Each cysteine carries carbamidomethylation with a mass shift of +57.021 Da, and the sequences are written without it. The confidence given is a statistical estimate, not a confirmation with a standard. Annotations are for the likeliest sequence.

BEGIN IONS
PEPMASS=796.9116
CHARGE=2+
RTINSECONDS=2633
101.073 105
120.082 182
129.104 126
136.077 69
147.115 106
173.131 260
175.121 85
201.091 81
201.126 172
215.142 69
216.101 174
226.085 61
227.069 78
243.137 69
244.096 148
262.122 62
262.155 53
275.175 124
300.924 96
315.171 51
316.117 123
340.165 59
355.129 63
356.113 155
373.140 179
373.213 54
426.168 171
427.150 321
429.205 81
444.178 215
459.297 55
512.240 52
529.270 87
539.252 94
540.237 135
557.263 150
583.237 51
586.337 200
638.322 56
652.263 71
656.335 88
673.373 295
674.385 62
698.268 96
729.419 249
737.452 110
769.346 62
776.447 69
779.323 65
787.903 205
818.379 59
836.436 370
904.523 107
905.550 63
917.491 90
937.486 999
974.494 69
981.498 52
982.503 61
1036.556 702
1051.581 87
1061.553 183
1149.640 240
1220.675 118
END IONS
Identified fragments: y1 +R (175.121) | y2 +S (262.155) | y5 +PNI (586.337) | y6 +S (673.373) | y7 +Y (836.436) | y8 +T (937.486) | y9 +V (1036.556) | y10 +L (1149.640) | y11 +A (1220.675) | b2 +QD (244.096) | b3 +E (373.140) | b4 +A (444.178) | b5 +L (557.263) | b6 +V (656.335) | b2-H2O (226.085) | b2-NH3 (227.069) | b3-H2O (355.129) | b3-NH3 (356.113) | b4-H2O (426.168) | b4-NH3 (427.150) | b5-H2O (539.252) | b5-NH3 (540.237) | b6-H2O (638.322) | a1 (101.073) | a2 (216.101) | a5 (529.270) | precursor-H2O++ (787.903) | int(VT-CO) (173.131) | int(EA) (201.091) | int(VT) (201.126) | int(NIS) (315.171) | int(DEA) (316.117) | int(DEAL) (429.205) | imm. Y (136.077)
Ranked matches: {"QDEALVTYSPNISR": 0.99}
Mass error: +15.3 ppm | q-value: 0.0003 | Protein's organism: Carnobacterium maltaromaticum

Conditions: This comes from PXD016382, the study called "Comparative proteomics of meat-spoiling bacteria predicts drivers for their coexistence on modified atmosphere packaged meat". For digestion, trypsin was used. Peptides were fragmented with HCD and the spectra were recorded on Q Exactive HF-X.